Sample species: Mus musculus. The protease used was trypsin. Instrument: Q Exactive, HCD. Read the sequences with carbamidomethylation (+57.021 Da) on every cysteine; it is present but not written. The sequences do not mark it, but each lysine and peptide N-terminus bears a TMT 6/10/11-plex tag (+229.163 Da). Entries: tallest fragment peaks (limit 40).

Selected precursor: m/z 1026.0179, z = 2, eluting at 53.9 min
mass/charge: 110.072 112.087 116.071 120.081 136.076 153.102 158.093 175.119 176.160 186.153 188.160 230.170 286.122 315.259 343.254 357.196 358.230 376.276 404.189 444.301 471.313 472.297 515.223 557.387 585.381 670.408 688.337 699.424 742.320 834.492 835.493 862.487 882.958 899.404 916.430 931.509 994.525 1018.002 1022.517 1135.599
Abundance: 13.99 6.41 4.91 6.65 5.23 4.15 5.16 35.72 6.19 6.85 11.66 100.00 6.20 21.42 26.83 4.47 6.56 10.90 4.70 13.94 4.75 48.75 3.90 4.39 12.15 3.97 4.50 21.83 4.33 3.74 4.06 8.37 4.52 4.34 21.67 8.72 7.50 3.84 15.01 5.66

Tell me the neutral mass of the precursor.
The m/z less the proton mass (1.00728), all multiplied by 2, is 2050.021 Da.

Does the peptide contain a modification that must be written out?
The answer is no.

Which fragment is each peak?
m/z 175.119: y1+
m/z 404.189: y4+
m/z 688.337: y7+
m/z 916.430: y9+
m/z 343.254: b1+
m/z 472.297: b2+
m/z 585.381: b3+
m/z 699.424: b4+
m/z 862.487: b5+
m/z 1022.517: b6+
m/z 1135.599: b7+
m/z 158.093: y1-NH3+
m/z 515.223: y5-NH3+
m/z 899.404: y9-NH3+
m/z 315.259: a1+
m/z 444.301: a2+
m/z 557.387: a3+
m/z 834.492: a5+
m/z 994.525: a6+
m/z 286.122: int PMG
m/z 112.087: R-NH3 immonium
m/z 136.076: Y immonium
m/z 230.170: cleaved tag

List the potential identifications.
LELNYCIPMGVQGGDR - 0.99